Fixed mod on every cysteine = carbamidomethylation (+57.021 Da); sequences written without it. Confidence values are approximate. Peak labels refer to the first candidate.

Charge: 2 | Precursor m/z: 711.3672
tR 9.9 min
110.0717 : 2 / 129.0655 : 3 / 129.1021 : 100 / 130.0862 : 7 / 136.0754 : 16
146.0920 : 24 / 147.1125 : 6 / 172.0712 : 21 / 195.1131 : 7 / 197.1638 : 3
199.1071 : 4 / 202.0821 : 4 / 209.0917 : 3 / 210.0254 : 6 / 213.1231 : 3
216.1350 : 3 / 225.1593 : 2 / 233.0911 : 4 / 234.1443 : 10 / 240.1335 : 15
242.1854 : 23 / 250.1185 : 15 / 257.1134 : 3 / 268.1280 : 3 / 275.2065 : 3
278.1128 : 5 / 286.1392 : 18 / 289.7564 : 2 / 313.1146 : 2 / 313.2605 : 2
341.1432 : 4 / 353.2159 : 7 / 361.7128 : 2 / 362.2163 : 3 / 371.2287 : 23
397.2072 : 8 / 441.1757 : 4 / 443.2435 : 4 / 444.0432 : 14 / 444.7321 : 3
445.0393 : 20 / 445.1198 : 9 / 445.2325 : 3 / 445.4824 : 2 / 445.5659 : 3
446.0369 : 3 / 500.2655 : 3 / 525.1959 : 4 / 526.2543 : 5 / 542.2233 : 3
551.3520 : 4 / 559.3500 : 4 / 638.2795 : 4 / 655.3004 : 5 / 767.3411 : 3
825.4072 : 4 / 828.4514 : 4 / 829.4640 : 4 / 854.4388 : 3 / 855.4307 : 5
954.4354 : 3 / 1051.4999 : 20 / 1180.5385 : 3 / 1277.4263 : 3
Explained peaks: 129.1021 -> y1-H2O, 130.0862 -> y1-NH3, 136.0754 -> imm Y, 147.1125 -> y1, 216.1350 -> y2-H2O, 225.1593 -> b2-NH3, 234.1443 -> y2, 242.1854 -> b2, 341.1432 -> internal-PEN, 353.2159 -> b3-H2O, 371.2287 -> b3, 397.2072 -> y3, 526.2543 -> y9++, 655.3004 -> internal-PENSNI, 825.4072 -> y7, 1051.4999 -> y9, 1180.5385 -> y10
Best match: LKEPENSNIYSK 99%
Modifications: none
Elemental formula: C62H100N16O22
Backbone bonds with an ion: 6 of 11
Precursor neutral mass: 1420.720 Da

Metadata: Proteins were cut into peptides with trypsin. MS/MS on Q Exactive, fragmentation by HCD.